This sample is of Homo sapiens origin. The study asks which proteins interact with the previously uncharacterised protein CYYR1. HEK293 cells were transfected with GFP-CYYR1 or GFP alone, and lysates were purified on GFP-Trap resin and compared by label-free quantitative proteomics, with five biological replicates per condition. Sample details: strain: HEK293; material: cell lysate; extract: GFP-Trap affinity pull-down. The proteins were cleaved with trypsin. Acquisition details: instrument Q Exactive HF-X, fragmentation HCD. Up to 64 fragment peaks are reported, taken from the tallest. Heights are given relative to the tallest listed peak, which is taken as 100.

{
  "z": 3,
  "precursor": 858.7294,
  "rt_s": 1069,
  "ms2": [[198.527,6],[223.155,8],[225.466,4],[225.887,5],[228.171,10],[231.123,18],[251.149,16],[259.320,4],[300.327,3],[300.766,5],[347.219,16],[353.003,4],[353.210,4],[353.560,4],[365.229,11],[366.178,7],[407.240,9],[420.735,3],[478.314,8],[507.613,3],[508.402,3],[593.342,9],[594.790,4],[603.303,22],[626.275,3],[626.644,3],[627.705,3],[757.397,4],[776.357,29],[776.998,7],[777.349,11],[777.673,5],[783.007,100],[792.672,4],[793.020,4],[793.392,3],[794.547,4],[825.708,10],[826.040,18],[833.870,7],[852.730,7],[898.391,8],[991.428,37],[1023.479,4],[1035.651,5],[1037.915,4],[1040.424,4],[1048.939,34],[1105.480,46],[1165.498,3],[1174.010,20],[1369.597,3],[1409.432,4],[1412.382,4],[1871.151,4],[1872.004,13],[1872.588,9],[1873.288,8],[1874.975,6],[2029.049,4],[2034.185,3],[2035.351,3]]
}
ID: VKHLDGEEDGSSDQSQASGTTGGRR [fairly confident, 90%]
Error: -1.5 ppm
Explained intensity: 69%
Protein: Melanoma-associated antigen D2 (MAGED2, Q9UNF1)
Protein positions: 180-204
Organism: Homo sapiens
Order taken from the database: G6-E7, G10-D13, Q14-R25
Labelled peaks: 223.155 (internal HL-28), 228.171 (b2), 251.149 (internal HL), 347.219 (b3-18), 365.229 (b3), 366.178 (internal HLD), 478.314 (b4), 593.342 (b5), 594.790 (y12-17^2+), 603.303 (y12^2+), 776.357 (y16^2+), 783.007 (y23^3+), 825.708 (y24^3+), 826.040 (y24^3+ iso1), 833.870 (y17^2+), 852.730 (precursor-18^3+), 898.391 (y18^2+), 991.428 (y20^2+), 1023.479 (b9), 1040.424 (y21-17^2+), 1048.939 (y21^2+), 1105.480 (y22^2+), 1165.498 (y23-17^2+), 1174.010 (y23^2+), 1369.597 (b13)